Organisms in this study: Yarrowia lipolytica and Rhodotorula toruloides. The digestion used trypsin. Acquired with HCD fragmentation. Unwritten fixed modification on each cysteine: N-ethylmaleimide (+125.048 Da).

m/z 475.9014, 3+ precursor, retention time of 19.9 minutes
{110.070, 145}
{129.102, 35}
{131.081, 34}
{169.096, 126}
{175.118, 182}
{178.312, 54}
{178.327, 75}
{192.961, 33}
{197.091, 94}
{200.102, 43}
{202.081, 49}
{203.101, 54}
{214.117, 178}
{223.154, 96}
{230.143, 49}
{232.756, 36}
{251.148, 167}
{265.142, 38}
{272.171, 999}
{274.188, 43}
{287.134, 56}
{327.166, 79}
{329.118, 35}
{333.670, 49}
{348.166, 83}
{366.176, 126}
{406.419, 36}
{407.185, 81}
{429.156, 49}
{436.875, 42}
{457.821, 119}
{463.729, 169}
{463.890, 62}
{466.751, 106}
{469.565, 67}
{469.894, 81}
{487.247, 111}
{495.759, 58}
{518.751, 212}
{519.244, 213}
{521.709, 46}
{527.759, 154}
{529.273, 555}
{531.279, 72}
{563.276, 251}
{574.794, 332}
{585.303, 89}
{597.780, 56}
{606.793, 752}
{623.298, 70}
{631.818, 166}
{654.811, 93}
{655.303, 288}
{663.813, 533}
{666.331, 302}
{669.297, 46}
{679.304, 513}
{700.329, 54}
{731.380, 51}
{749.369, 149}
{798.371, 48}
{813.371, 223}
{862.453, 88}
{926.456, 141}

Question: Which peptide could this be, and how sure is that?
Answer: VNSAQLM(+15.99)HPQER
Estimated confidence: very high, 99%

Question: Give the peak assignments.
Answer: immonium H (110.07) | y(1) (175.12) | b(2)-NH3 (197.09) | int. AQ (200.10) | int. NS (202.08) | b(2) (214.12) | y(4)²⁺ (265.14) | y(2)-NH3 (287.13) | y(5)²⁺ (333.67) | y(6)²⁺ (407.19) | y(7)²⁺ (463.73) | precursor-H2O³⁺ (469.89) | y(8)-CH4SO²⁺ (495.76) | y(8)-H2O²⁺ (518.75) | y(8)-NH3²⁺ (519.24) | y(8)²⁺ (527.76) | y(4) (529.27) | y(9)-CH4SO²⁺ (531.28) | y(9)²⁺ (563.28) | y(10)-CH4SO²⁺ (574.79) | y(10)-H2O²⁺ (597.78) | y(10)²⁺ (606.79) | y(11)-CH4SO²⁺ (631.82) | y(11)-H2O²⁺ (654.81) | y(11)-NH3²⁺ (655.30) | y(11)²⁺ (663.81) | y(5) (666.33) | y(6)-CH4SO (749.37) | y(6) (813.37) | y(7)-CH4SO (862.45) | y(7) (926.46)

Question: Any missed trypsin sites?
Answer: None present.

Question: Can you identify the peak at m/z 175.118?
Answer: The peak at m/z 175.118 belongs to y(1), i.e. the last residue (R), charge 1+.

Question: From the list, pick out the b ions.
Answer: b2.